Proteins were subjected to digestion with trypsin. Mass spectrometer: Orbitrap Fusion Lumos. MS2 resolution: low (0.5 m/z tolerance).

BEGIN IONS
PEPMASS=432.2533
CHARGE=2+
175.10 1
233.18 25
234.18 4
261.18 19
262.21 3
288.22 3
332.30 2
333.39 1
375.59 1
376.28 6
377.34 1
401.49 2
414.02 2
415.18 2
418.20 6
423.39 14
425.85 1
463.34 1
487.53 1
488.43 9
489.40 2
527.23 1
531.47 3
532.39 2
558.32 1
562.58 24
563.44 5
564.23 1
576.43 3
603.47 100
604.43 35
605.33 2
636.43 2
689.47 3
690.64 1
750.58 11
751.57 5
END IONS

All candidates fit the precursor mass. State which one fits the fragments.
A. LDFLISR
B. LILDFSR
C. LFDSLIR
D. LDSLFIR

Select C (LFDSLIR).

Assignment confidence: high
Identified fragments: y2 = 288.22; y4 = 488.43; y5 = 603.47; y6 = 750.58; b2 = 261.18; b3 = 376.28; b4 = 463.34; b5 = 576.43; b6 = 689.47; a2 = 233.18; precursor-H2O^2 = 423.39; b3+i = 377.34; y4+i = 489.40; y5+i = 604.43; b6+i = 690.64; y6+i = 751.57